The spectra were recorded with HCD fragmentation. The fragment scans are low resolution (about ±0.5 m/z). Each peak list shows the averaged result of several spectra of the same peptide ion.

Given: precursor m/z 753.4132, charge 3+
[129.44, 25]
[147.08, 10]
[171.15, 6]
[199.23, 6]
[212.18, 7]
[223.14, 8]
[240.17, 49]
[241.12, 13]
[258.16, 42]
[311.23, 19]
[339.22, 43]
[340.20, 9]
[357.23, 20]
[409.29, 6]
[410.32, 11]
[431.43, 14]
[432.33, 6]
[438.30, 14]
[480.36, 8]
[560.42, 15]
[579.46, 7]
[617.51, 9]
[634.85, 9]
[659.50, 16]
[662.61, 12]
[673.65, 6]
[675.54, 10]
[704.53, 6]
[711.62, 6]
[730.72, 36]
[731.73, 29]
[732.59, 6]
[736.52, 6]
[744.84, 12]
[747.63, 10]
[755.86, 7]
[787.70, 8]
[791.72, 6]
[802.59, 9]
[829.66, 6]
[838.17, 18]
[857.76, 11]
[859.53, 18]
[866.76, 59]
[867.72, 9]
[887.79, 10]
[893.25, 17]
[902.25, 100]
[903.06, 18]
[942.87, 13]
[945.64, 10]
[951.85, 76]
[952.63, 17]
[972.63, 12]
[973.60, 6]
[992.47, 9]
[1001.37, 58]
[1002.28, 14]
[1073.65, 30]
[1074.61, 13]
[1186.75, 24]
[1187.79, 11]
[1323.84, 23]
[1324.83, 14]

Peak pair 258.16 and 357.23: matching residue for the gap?
That is a gap of 99.07, so it matches valine (V) (residue mass 99.07).

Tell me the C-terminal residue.
The residue is lysine (K).

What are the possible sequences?
EQVVAGTLHHLTLEAVEAGRK - 99%

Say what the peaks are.
| m/z | ion |
|---|---|
| 902.25 | y17++ |
| 951.85 | y18++ |
| 866.76 | y16++ |
| 1001.37 | y19++ |
| 240.17 | b2-H2O+ |
| 339.22 | b3-H2O+ |
| 258.16 | b2+ |
| 730.72 | y13++ or y7+ |
| 1073.65 | y10+ |
| 1186.75 | y11+ |
| 1323.84 | y12+ |
| 357.23 | b3+ |
| 859.53 | y8+ |
| 838.17 | y15++ |
| 893.25 | y17-H2O++ |
| 659.50 | y6+ |
| 560.42 | y5+ |
| 438.30 | b4-H2O+ |
| 1324.83 | y12+ iso1 |
| 431.43 | y4+ |
| 1074.61 | y10+ iso1 |
| 972.63 | y9+ |
| 662.61 | y12++ |
| 1187.79 | y11+ iso1 |
| 857.76 | y16-H2O++ |
| 147.08 | y1+ |
| 747.63 | precursor-H2O+++ |
| 634.85 | y18+++ or b12-H2O++ |
| 787.70 | y14++ |
| 973.60 | y9+ iso1 |
| 791.72 | b15-H2O++ |

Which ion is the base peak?
m/z 902.25 is identified as y17++, representing the last 17 residues (AGTLHHLTLEAVEAGRK), charge 2+.

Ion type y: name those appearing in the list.
y1, y4, y5, y6, y8, y9, y10, y11, y12, y14, y15, y16, y17, y18 and y19.

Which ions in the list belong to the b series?
b2 and b3.